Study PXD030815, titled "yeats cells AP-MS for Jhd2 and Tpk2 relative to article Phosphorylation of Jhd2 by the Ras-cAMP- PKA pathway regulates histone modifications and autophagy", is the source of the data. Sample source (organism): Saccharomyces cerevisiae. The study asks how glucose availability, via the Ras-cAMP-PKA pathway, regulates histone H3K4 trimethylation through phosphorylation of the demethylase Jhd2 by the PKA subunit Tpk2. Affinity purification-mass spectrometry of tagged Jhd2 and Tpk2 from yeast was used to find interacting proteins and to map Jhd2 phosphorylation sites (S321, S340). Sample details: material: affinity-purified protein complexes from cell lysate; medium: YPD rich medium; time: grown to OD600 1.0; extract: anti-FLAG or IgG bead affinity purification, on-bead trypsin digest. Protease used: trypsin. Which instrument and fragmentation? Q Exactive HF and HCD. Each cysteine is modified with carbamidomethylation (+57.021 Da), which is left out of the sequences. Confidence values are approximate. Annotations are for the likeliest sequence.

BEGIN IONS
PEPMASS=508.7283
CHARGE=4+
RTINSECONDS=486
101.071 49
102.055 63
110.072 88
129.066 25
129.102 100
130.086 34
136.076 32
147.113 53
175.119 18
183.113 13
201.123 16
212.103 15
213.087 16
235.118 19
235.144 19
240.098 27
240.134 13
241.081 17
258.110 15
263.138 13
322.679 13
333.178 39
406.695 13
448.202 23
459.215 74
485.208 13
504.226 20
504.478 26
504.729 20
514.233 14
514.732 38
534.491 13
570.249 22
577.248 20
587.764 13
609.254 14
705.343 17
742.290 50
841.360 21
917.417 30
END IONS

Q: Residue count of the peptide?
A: Residues: 17.

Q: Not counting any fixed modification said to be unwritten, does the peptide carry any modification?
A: Yes - deamidation on N14.

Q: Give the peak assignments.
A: 147.113 y1 +K, 333.178 y3 +GE, 448.202 y4 +N(+0.98), 577.248 y5 +E, 705.343 y6 +K, 917.417 y8 +PD, 459.215 y8++, 587.764 y10++ +EQ, 258.110 b2 +QE, 129.102 y1-H2O, 130.086 y1-NH3, 514.233 y9-H2O++, 514.732 y9-NH3++, 240.098 b2-H2O, 241.081 b2-NH3, 742.290 b6-NH3, 841.360 b7-NH3, 485.208 b8-H2O++, 101.071 a1, 504.226 p-H2O++++, 504.478 p-NH3++++, 213.087 internal PD, 102.055 imm E, 504.729 p-NH3++++ iso1

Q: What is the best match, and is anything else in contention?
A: QEEKEDVEQPDKEN(+0.98)GEK
Assignment confidence: 99%

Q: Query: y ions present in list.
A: y1, y3, y4, y5, y6, y8 and y10.

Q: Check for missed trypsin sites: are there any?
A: Missed after K4 and K12; count 2.

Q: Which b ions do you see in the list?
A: b2.